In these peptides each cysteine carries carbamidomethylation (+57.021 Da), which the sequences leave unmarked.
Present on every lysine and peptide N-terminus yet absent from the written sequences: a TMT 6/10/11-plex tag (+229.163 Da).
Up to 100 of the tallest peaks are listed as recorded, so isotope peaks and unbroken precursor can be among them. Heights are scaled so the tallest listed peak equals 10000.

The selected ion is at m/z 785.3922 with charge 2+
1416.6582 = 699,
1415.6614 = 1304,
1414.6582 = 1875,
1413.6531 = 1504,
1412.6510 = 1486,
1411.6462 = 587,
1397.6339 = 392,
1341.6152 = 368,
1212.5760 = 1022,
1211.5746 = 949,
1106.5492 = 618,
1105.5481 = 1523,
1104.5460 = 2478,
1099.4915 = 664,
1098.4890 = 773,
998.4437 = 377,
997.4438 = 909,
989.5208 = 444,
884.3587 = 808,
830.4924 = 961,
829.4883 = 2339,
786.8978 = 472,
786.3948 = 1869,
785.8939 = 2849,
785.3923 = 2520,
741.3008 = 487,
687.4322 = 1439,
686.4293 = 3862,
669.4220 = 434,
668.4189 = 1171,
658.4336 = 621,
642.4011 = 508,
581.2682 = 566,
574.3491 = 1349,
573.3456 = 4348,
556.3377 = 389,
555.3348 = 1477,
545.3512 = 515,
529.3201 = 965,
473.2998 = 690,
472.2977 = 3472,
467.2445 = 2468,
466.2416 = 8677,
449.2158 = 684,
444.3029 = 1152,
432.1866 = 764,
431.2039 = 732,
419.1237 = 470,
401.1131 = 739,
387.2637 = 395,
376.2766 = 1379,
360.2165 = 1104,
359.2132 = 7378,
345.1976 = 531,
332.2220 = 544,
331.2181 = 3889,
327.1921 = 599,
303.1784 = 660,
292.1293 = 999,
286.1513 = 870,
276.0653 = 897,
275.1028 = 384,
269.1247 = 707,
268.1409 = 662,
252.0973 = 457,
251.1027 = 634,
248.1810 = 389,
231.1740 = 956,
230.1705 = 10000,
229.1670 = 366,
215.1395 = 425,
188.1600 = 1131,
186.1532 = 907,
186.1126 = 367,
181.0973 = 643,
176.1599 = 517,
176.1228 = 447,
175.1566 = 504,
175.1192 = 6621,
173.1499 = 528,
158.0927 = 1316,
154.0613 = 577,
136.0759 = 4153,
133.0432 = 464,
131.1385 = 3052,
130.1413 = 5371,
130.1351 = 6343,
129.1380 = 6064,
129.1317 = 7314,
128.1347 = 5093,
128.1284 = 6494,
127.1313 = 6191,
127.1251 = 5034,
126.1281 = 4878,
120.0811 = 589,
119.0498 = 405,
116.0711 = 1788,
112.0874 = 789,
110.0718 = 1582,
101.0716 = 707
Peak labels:
101.0716,imm(Q)
112.0874,imm(R-17)
126.1281,reporter ion
127.1251,reporter ion
127.1313,reporter ion
128.1284,reporter ion
128.1347,reporter ion
129.1317,reporter ion
129.1380,reporter ion
130.1351,reporter ion
130.1413,reporter ion
131.1385,reporter ion
133.0432,imm(C(cam))
136.0759,imm(Y)
158.0927,y1-17
175.1192,y1
176.1228,y1+i
215.1395,internal LT
230.1705,intact tag
231.1740,intact tag+i
276.0653,internal CD
286.1513,y2-17
292.1293,internal YQ
303.1784,y2
331.2181,a1
332.2220,a1+i
359.2132,b1
360.2165,b1+i
401.1131,internal E[+14.0157]CD-18
419.1237,internal E[+14.0157]CD
444.3029,a2
449.2158,y3-17
466.2416,y3
467.2445,y3+i
472.2977,b2
473.2998,b2+i
545.3512,a3
555.3348,b3-18
556.3377,b3-18+i
573.3456,b3
574.3491,b3+i
581.2682,y4
658.4336,a4
668.4189,b4-18
669.4220,b4-18+i
686.4293,b4
687.4322,b4+i
741.3008,y5
785.3923,p^2
785.8939,p^2+i
786.3948,p^2+2i
786.8978,p^2+3i
829.4883,b5
830.4924,b5+i
884.3587,y6
989.5208,b6
997.4438,y7
998.4437,y7+i
1098.4890,y8
1099.4915,y8+i
1104.5460,b7
1105.5481,b7+i
1106.5492,b7+2i
1211.5746,y9
1212.5760,y9+i
Hits:
* ELTLE[+14.0157]CDYQR - 0.90
Elemental formula: C64[13C]4H109N16[15N]O23S | Precursor mass error: -0.6 ppm | From protein: Atypical kinase COQ8A, mitochondrial (Coq8a, Q60936) | Species: Mus musculus | Precursor neutral mass: 1568.770 Da | Order not shown by the fragments: none

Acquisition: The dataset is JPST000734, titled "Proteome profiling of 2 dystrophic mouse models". Material from Mus musculus was analysed. Sample details: strain: C57BL/6 background; material: tibialis anterior muscle; health: mixed: healthy and Duchenne muscular dystrophy models; multiplexed genotypes: wild type, mdx, mdx52 (3 mice each); fraction: IEF fraction 32. Digestion: trypsin. These are HCD spectra acquired on Q Exactive.